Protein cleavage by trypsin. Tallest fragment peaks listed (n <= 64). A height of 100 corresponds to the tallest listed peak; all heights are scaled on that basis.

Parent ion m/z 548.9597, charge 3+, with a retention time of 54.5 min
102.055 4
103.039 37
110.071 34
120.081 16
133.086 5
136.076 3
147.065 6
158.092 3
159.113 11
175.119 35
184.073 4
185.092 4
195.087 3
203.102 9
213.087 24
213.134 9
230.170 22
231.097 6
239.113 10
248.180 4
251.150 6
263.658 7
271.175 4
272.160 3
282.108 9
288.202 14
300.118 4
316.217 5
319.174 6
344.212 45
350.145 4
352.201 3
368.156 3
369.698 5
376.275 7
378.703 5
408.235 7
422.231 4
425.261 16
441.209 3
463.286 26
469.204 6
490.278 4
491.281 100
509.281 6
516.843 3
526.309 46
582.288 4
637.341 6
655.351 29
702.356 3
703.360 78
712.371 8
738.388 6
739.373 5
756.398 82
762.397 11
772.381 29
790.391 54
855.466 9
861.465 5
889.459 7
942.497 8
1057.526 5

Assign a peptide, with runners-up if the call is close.
- (+229.16)-NFPDSVTETHLR - very high

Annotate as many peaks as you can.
{"175.119": "y1", "288.202": "y2", "425.261": "y3", "213.134": "y3^2+", "526.309": "y4", "263.658": "y4^2+", "655.351": "y5", "756.398": "y6", "378.703": "y6^2+", "855.466": "y7", "942.497": "y8", "1057.526": "y9", "344.212": "b1", "491.281": "b2", "703.360": "b4", "790.391": "b5", "889.459": "b6", "158.092": "y1-17", "271.175": "y2-17", "408.235": "y3-17", "509.281": "y4-17", "637.341": "y5-18", "319.174": "y5-18^2+", "738.388": "y6-18", "739.373": "y6-17", "369.698": "y6-18^2+", "772.381": "b5-18", "316.217": "a1", "463.286": "a2", "762.397": "a5", "861.465": "a6", "185.092": "int(PD-28)", "203.102": "int(TE-28)", "213.087": "int(PD)", "231.097": "int(TE)", "239.113": "int(TH)", "251.150": "int(HL)", "282.108": "int(PDS-18)", "300.118": "int(PDS)", "350.145": "int(ETH-18)", "368.156": "int(ETH)", "469.204": "int(TETH)", "102.055": "imm(E)", "110.071": "imm(H)", "120.081": "imm(F)", "230.170": "cleaved tag"}

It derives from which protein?
Polyadenylate-binding protein (A1EAA0), residues 199 to 210.

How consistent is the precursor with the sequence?
The mass error is +6.2 ppm, as the calculated m/z is 548.9563.

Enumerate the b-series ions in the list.
b1, b2, b4, b5 and b6.